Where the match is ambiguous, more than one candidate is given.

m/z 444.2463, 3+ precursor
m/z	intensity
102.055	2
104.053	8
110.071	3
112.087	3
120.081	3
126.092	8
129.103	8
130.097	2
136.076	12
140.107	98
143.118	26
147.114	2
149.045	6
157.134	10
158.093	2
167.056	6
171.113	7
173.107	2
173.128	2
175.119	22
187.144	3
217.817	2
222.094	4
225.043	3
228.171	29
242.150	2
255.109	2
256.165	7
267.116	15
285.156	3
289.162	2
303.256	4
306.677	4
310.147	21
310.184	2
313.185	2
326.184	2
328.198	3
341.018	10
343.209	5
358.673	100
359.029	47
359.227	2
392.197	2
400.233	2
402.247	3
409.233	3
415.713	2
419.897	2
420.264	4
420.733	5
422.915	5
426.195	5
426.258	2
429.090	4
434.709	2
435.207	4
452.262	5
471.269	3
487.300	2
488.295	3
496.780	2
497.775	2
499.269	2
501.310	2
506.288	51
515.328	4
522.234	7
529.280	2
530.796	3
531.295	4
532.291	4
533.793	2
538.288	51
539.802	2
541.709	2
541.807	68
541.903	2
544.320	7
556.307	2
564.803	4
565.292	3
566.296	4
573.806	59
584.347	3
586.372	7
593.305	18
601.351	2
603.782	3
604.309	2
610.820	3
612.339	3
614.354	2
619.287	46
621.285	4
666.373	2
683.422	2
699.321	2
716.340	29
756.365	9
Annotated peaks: 175.12 is y1 +R | 289.16 is y2 +N | 402.25 is y3 +L | 501.31 is y4 +V | 452.26 is y7++ +RVM(ox) | 538.29 is y9++ +GD | 573.81 is y10++ +A | 256.17 is b2 +K(prop)A | 313.19 is b3 +G | 415.71 is b7++ | 158.09 is y1-NH3 | 584.35 is y5-CH4SO | 683.42 is y6-CH4SO | 420.26 is y7-CH4SO++ | 506.29 is y9-CH4SO++ | 529.28 is y9-H2O++ | 541.81 is y10-CH4SO++ | 564.80 is y10-H2O++ | 565.29 is y10-NH3++ | 157.13 is a1 | 228.17 is a2 | 422.92 is prec-CH4SO+++ | 104.05 is imm(M) | 112.09 is imm(R-NH3)
Possible identities:
1. K(prop)AGDRVM(ox)VLNR (prob. 90%)
Molecular formula: C55H99N19O17S | Calculated monoisotopic mass: 1329.7187 Da | Mass error: -1.2 ppm | Explained intensity: 36% | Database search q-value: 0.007 | Protein: Synaptic vesicle membrane protein VAT-1 homolog (VAT1, Q99536) | Taxon: Homo sapiens | Observed mass: 1329.717 Da | Order taken from the database: R5-M7

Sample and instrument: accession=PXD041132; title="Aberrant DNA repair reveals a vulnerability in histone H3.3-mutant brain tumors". The sample was taken from Homo sapiens. Total extracts run on SDS-PAGE; histone and SNAP-H3.3 bands excised, propionylated, trypsin digested, C8 StageTip cleaned; C18 nanoLC 50-min gradient, Q Exactive HF DDA top10. Recorded for this sample: strain: U2OS; material: cells (histone gel bands from total extract). Protease used: trypsin. The mass spectrometer used was Q Exactive HF, with HCD as the fragmentation method.